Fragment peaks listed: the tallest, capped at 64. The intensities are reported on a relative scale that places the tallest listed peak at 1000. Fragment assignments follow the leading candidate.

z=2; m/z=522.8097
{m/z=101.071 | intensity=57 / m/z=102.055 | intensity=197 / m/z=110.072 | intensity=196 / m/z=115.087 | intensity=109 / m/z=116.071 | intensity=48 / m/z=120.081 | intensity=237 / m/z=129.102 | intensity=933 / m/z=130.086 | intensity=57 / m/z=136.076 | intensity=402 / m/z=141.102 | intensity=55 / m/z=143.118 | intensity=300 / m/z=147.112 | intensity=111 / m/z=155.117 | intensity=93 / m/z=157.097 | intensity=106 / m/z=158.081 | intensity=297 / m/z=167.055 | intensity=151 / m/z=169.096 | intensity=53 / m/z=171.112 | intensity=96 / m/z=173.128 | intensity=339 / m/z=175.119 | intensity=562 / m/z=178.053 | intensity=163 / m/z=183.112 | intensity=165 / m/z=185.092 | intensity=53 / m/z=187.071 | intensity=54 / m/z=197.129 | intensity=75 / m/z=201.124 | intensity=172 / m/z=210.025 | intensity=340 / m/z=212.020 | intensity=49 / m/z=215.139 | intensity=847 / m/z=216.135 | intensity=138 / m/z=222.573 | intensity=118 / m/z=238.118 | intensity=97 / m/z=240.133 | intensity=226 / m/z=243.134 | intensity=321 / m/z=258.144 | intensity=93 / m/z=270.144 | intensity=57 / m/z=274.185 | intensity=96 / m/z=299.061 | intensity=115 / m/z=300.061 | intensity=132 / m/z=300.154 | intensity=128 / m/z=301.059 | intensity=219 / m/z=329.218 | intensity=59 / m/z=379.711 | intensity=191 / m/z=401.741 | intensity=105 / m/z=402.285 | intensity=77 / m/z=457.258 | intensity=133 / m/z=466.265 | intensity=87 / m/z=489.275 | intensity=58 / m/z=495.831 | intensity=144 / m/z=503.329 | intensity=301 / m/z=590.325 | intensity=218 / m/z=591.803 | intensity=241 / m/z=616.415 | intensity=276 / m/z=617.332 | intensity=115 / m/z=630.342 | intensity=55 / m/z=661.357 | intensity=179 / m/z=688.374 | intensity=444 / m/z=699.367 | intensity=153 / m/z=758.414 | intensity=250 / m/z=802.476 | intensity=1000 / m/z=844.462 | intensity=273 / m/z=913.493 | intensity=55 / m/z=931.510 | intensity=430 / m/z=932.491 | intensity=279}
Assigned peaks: 175.12: y1 +R | 274.19: y2 +V | 402.29: y3 +K | 503.33: y4 +T | 616.42: y5 +L | 802.48: y7 +GE | 401.74: y7++ | 931.51: y8 +E | 466.27: y8++ | 243.13: b2 +LE | 300.15: b3 +G | 913.49: y8-H2O | 457.26: y8-H2O++ | 215.14: a2 | 329.22: internal TKV | 102.06: immonium E
Likeliest peptide: LEGELTKVR (0.90)
PTMs: none
Theoretical neutral mass: 1043.5975 Da
Error: +7.0 ppm
Explained intensity: 35%
Bond coverage: 8 of 8
Protein: Spliceosome associated factor 3, U4/U6 recycling protein (SART3, Q15020)
Protein positions: 124-132
Taxon: Homo sapiens
Order not fixed by the main ion series: none

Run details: The sample material stems from Homo sapiens. Sample details: material: colon tissue; method: LC-MS/MS, Q Exactive HF. The peptides result from digestion with trypsin. Frag. method: HCD.